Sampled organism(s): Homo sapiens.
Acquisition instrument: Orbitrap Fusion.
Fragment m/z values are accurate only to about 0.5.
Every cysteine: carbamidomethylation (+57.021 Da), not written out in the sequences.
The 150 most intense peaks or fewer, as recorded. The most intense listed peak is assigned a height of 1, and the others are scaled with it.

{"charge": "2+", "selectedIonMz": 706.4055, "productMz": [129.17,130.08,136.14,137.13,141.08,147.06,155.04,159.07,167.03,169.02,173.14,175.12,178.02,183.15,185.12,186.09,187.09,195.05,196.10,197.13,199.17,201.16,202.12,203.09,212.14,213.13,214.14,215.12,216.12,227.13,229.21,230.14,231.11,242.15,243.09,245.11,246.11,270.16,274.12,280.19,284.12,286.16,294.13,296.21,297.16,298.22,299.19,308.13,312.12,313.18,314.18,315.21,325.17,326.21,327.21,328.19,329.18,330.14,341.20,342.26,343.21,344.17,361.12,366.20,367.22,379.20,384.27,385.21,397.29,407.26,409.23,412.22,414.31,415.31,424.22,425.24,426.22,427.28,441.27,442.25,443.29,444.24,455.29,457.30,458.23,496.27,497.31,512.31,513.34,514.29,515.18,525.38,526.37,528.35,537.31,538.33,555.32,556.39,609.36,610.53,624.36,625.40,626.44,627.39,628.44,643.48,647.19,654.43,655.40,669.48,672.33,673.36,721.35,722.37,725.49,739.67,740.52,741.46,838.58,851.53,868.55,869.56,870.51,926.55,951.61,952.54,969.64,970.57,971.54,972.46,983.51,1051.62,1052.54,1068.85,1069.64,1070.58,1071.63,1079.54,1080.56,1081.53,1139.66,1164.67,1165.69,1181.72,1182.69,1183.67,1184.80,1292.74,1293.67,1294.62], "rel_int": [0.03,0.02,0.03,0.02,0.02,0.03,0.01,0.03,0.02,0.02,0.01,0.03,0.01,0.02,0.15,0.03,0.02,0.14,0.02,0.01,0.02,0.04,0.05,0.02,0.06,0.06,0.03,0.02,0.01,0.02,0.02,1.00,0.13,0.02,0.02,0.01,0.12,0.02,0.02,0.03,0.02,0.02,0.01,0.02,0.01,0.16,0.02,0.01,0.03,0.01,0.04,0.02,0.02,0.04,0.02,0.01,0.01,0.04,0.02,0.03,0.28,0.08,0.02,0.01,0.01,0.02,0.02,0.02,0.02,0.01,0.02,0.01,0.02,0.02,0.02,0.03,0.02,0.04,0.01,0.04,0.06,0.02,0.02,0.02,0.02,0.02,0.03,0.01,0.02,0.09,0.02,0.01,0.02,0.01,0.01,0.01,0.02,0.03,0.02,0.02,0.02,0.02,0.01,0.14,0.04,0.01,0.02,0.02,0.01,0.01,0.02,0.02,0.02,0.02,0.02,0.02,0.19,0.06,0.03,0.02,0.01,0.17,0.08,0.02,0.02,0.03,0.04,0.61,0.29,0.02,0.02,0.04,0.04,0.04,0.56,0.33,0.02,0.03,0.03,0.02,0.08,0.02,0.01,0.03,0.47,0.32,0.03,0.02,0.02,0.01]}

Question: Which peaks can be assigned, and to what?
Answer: y1 +R(+10) = 185.12 | y2 +I = 298.22 | y3 +E = 427.28 | y4 +S = 514.29 | y5 +I = 627.39 | y6 +I = 740.52 | y7 +E = 869.56 | y8 +T = 970.57 | y9 +V = 1069.64 | y10 +I = 1182.69 | b2 +TQ = 230.14 | b3 +I = 343.21 | b4 +V = 442.25 | y2-H2O = 280.19 | y4-H2O = 496.27 | y4-NH3 = 497.31 | y6-H2O = 722.37 | y8-H2O = 952.54 | y9-H2O = 1051.62 | y10-H2O = 1164.67 | b2-H2O = 212.14 | b2-NH3 = 213.13 | b3-H2O = 325.17 | b3-NH3 = 326.21 | b4-H2O = 424.22 | b4-NH3 = 425.24 | a2 = 202.12 | y4 iso1 = 515.18 | y5 iso1 = 628.44 | y6 iso1 = 741.46 | y8 iso1 = 971.54 | y9 iso1 = 1070.58 | y10 iso1 = 1183.67

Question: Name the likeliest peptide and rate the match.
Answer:
* TQIVTEIISEIR(+10), probability 99%

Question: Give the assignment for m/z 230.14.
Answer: m/z 230.14 is b2: the first 2 residues (TQ), charge 1+.

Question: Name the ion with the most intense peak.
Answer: That peak, m/z 230.14, is b2: the first 2 residues (TQ), charge 1+.